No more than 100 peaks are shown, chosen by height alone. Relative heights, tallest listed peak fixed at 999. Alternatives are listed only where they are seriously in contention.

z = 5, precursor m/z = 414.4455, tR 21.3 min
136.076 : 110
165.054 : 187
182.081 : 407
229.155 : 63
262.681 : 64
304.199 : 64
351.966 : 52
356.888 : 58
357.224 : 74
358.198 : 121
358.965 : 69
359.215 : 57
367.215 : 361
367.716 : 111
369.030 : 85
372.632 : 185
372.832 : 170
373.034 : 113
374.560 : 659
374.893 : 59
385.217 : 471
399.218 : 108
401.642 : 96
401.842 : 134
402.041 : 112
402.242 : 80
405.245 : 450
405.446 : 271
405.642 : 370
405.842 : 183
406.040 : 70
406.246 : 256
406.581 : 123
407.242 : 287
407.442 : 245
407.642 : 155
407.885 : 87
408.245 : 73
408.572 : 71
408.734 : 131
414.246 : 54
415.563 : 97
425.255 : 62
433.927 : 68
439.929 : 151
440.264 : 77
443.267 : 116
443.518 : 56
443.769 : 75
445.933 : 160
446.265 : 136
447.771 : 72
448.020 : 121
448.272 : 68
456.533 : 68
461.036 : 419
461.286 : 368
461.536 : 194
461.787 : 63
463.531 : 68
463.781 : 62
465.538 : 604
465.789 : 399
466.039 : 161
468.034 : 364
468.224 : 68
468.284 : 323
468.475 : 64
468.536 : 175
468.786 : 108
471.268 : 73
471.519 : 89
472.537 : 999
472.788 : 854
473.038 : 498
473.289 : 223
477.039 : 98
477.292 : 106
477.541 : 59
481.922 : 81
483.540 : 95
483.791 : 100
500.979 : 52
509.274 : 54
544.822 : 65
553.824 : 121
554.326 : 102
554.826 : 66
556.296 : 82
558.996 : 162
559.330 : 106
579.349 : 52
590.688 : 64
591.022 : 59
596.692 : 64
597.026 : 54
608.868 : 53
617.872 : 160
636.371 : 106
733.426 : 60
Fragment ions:
mz,ion
182.081,y1
558.996,b16³⁺
445.933,b12³⁺
617.872,b11²⁺
446.265,b12³⁺ iso1
408.734,y8-H2O²⁺
553.824,b10²⁺
136.076,imm(Y)
636.371,y6
559.330,b16³⁺ iso1
554.326,b10²⁺ iso1
554.826,b10²⁺ iso2
544.822,b10-H2O²⁺
596.692,b17³⁺
733.426,y7
597.026,b17³⁺ iso1
608.868,b11-H2O²⁺
500.979,y14³⁺
579.349,y5
Candidates, best first:
1. HTKSNAVRIVKTPGGKLVY	very high
Modified residues: none | Molecular formula: C93H158N28O25 | Theoretical neutral mass: 2067.1953 Da | Precursor error: -2.0 ppm | Protein's organism: Chlamydomonas reinhardtii | Order taken from the database: H1-N5, A6-V10, G15-K16

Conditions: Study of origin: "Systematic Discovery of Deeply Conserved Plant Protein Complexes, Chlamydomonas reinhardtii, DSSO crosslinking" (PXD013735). Species sampled: Chlamydomonas reinhardtii. The sample: run type: fraction series; strain: UTEX 90; material: whole-cell native extract; treatment: DSSO crosslinking (0.5 mM, 1 hour); extract: size exclusion chromatography fraction of native extract; fraction: SEC fraction 6. The protein sample was treated with chymotrypsin for digestion. Measured on Orbitrap Fusion Lumos (CID).